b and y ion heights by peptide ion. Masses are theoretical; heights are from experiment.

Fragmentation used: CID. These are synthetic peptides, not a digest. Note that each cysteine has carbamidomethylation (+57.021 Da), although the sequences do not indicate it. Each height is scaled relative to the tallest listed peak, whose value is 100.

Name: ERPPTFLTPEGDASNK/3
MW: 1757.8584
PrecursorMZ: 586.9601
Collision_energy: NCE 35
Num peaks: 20
286.15 1 b2
409.19 77 y8(2+)
419.22 3 y4
421.23 18 b7(2+)
459.71 15 y9(2+)
471.76 100 b8(2+)
516.25 2 y10(2+)
520.28 2 b9(2+)
581.30 21 b5
591.27 2 y6
670.83 1 b12(2+)
706.35 2 b13(2+)
720.32 10 y7
728.37 8 b6
737.36 2 y14(2+)
815.42 2 y15(2+)
817.37 66 y8
841.46 9 b7
918.42 7 y9
942.50 26 b8

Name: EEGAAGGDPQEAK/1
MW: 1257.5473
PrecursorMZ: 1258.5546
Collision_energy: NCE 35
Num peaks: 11
572.23 100 b7
687.26 3 b8
744.35 4 y7
801.37 10 y8
872.41 8 y9
912.37 1 b10
943.45 3 y10
1000.47 19 y11
1041.41 12 b11
1112.45 10 b12
1129.51 5 y12

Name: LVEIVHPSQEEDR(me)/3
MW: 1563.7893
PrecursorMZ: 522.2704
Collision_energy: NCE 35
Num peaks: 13
213.16 13 b2
304.16 1 y2
342.20 3 b3
437.70 3 y7(2+)
455.29 3 b4
506.23 5 y8(2+)
555.76 8 y9(2+)
612.30 13 y10(2+)
676.83 100 y11(2+)
688.84 2 b12(2+)
691.41 1 b6
726.36 8 y12(2+)
874.39 2 y7

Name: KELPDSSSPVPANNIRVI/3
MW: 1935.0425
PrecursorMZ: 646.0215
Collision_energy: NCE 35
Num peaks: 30
371.23 8 b3
387.27 14 y3
448.77 100 y8(2+)
468.28 4 b4
471.23 25 b9(2+)
498.30 3 y9(2+)
500.36 12 y4
520.77 50 b10(2+)
546.83 24 y10(2+)
569.29 5 b11(2+)
583.31 3 b5
590.35 5 y11(2+)
604.81 5 b12(2+)
614.40 11 y5
661.83 3 b13(2+)
670.34 8 b6
677.38 1 y13(2+)
718.85 7 b14(2+)
728.44 25 y6
757.37 5 b7
775.40 18 b15(2+)
783.42 14 y15(2+)
799.48 12 y7
844.40 21 b8
853.45 11 b16(2+)
896.53 100 y8
902.98 13 b17(2+)
995.60 1 y9
1040.53 97 b10
1092.65 3 y10

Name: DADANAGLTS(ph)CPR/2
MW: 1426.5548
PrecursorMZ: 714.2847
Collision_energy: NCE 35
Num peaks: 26
272.17 24 y2
302.10 12 b3
373.14 15 b4
407.17 3 y6(2+)
432.20 20 y3
435.68 3 y7(2+)
471.20 10 y8(2+)
487.18 14 b5
528.22 9 y9(2+)
558.22 37 b6
563.74 19 y10(2+)
599.20 48 y4
615.24 9 b7
621.25 29 y11(2+)
656.77 100 y12(2+)
700.25 48 y5
728.32 9 b8
813.33 19 y6
829.37 8 b9
870.35 95 y7
941.39 41 y8
996.37 3 b10
1055.43 21 y9
1126.47 2 y10
1156.40 2 b11
1253.45 7 b12

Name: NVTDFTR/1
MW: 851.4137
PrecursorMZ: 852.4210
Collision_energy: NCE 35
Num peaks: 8
276.17 3 y2
423.24 100 y3
430.19 3 b4
538.26 9 y4
577.26 6 b5
639.31 4 y5
678.31 6 b6
738.38 5 y6

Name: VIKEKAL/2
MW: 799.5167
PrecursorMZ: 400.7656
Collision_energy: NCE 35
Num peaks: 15
132.10 4 y1
203.14 5 y2
213.16 18 b2
294.69 22 y5(2+)
299.70 3 b5(2+)
331.23 3 y3
335.22 12 b6(2+)
341.25 2 b3
351.23 20 y6(2+)
460.28 14 y4
470.30 4 b4
588.37 100 y5
598.39 7 b5
669.43 6 b6
701.46 8 y6

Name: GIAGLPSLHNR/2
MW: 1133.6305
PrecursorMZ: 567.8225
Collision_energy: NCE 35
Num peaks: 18
242.15 1 b3
289.16 2 y2
299.17 9 b4
362.20 10 y6(2+)
412.26 14 b5
418.74 2 y7(2+)
426.22 5 y3
447.25 7 y8(2+)
482.77 23 y9(2+)
509.31 1 b6
539.30 3 y4
626.34 2 y5
709.42 5 b8
723.39 100 y6
836.47 2 y7
846.48 2 b9
893.50 4 y8
964.53 3 y9

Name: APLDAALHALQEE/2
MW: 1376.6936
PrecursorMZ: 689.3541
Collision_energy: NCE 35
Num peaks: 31
277.10 7 y2
282.18 2 b3
363.67 1 y6(2+)
395.22 3 b8(2+)
397.21 11 b4
405.16 12 y3
420.22 2 y7(2+)
430.73 5 b9(2+)
468.25 6 b5
487.28 3 b10(2+)
491.25 1 y9(2+)
518.25 8 y4
539.28 5 b6
548.77 3 y10(2+)
551.31 47 b11(2+)
589.28 12 y5
605.31 4 y11(2+)
615.83 100 b12(2+)
652.37 11 b7
653.84 21 y12(2+)
726.34 14 y6
789.43 17 b8
839.43 9 y7
860.46 16 b9
910.46 10 y8
973.55 55 b10
981.50 10 y9
1096.53 9 y10
1101.61 49 b11
1209.61 4 y11
1230.65 4 b12

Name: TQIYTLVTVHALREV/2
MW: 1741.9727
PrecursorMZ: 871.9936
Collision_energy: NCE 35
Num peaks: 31
343.20 14 b3
403.23 17 y3
412.24 4 y7(2+)
506.26 4 b4
512.30 6 y9(2+)
516.31 17 y4
568.84 12 y10(2+)
587.35 42 y5
607.31 10 b5
614.34 2 b11(2+)
619.37 3 y11(2+)
700.90 33 y12(2+)
720.39 16 b6
724.41 100 y6
748.93 77 b13(2+)
757.44 37 y13(2+)
813.45 80 b14(2+)
819.46 23 b7
821.47 10 y14(2+)
823.48 61 y7
920.51 3 b8
924.53 99 y8
1019.58 4 b9
1023.59 90 y9
1136.68 34 y10
1156.64 31 b10
1227.67 19 b11
1237.73 42 y11
1340.76 16 b12
1400.79 32 y12
1513.87 12 y13

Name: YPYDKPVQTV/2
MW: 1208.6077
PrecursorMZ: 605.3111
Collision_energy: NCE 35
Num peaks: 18
219.13 17 y2
261.12 21 b2
347.19 4 y3
424.19 10 b3
475.25 8 y8(2+)
496.25 14 b8(2+)
523.78 100 y9(2+)
539.21 19 b4
543.31 16 y5
546.77 33 b9(2+)
667.31 14 b5
671.41 16 y6
786.44 29 y7
863.43 24 b7
949.50 68 y8
991.49 43 b8
1046.55 10 y9
1092.54 3 b9

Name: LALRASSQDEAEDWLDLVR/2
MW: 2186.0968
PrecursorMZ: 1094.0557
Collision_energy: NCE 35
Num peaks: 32
387.27 25 y3
454.31 4 b4
502.30 5 y4
612.38 1 b6
615.38 2 y5
693.83 1 b13(2+)
699.41 2 b7
801.46 100 y6
827.47 5 b8
843.41 2 b15(2+)
867.40 1 y15(2+)
900.92 2 b16(2+)
916.49 15 y7
942.50 67 b9
945.45 5 y16(2+)
957.47 2 b17(2+)
1002.00 2 y17(2+)
1007.00 4 b18(2+)
1037.51 6 y18(2+)
1045.53 8 y8
1071.54 16 b10
1116.57 15 y9
1142.58 4 b11
1245.61 38 y10
1271.62 12 b12
1360.64 5 y11
1386.65 73 b13
1575.73 1 y13
1662.76 2 y14
1685.81 1 b15
1733.80 4 y15
1800.84 14 b16